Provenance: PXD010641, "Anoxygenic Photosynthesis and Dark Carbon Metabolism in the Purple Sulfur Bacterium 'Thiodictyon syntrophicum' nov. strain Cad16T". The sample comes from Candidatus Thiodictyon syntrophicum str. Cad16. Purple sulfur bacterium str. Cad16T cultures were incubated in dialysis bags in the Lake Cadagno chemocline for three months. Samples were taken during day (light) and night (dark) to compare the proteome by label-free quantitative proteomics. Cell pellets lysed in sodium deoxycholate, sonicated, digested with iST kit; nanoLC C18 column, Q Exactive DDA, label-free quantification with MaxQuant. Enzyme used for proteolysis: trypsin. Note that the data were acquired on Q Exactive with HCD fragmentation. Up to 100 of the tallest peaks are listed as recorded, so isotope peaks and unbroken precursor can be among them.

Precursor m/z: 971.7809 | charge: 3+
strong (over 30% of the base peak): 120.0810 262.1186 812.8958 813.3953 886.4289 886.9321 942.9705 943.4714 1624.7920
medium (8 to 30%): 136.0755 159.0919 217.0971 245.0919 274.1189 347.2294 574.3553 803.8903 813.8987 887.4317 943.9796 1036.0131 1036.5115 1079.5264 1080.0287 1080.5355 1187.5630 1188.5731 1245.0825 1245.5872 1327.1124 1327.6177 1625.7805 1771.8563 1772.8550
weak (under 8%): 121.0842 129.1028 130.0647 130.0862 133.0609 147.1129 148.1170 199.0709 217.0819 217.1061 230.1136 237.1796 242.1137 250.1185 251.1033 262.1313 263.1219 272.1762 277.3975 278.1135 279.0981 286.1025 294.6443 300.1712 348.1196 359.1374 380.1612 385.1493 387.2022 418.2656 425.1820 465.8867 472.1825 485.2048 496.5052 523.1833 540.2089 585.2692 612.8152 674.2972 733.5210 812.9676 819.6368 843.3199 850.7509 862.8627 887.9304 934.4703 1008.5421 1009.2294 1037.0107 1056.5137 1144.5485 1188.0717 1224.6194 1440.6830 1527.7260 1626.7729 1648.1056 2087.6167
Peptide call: FNYDSESWIFPSSESEYRDGVASLK (prob. 99%)
Modified residues: none
Formula: C131H185N31O45
Precursor mass error: +2.3 ppm
Protein: DUF2333 domain-containing protein (THSYN_19225, A0A2K8UBA2)
Neutral mass: 2912.321 Da
Peak identities:
- 147.11: y(1) +K
- 347.23: y(3) +SL
- 418.27: y(4) +A
- 574.36: y(6) +GV
- 1008.54: y(9) +YRD
- 1224.62: y(11) +SE
- 612.82: y(11)(2+)
- 1527.73: y(14) +SSE
- 1624.79: y(15) +P
- 812.90: y(15)(2+)
- 1771.86: y(16) +F
- 886.43: y(16)(2+)
- 942.97: y(17)(2+) +I
- 1036.01: y(18)(2+) +W
- 1079.53: y(19)(2+) +S
- 1187.56: y(21)(2+) +SE
- 1245.08: y(22)(2+) +D
- 262.12: b(2) +FN
- 425.18: b(3) +Y
- 540.21: b(4) +D
- 843.32: b(7) +SES
- 129.10: y(1)-18
- 130.09: y(1)-17
- 803.89: y(15)-18(2+)
- 245.09: b(2)-17
- 523.18: b(4)-17
- 199.07: int(SE-18)
- 217.08: int(SE)
- 250.12: int(NY-28)
- 251.10: int(YD-28)
- 272.18: int(WI-28)
- 274.12: int(SW)
- 278.11: int(NY)
- 279.10: int(YD)
- 300.17: int(WI)
- 387.20: int(SWI)
- 120.08: F immonium
- 136.08: Y immonium
- 159.09: W immonium
- 121.08: F immonium M+1
- 263.12: b(2) M+1
- 813.40: y(15)(2+) M+1
- 813.90: y(15)(2+) M+2
- 886.93: y(16)(2+) M+1
- 887.43: y(16)(2+) M+2
- 887.93: y(16)(2+) M+3
- 943.47: y(17)(2+) M+1
- 943.98: y(17)(2+) M+2
- 1036.51: y(18)(2+) M+1
- 1037.01: y(18)(2+) M+2
- 1080.03: y(19)(2+) M+1
- 1080.54: y(19)(2+) M+2
- 1188.07: y(21)(2+) M+1
- 1188.57: y(21)(2+) M+2
- 1245.59: y(22)(2+) M+1
- 1772.86: y(16) M+1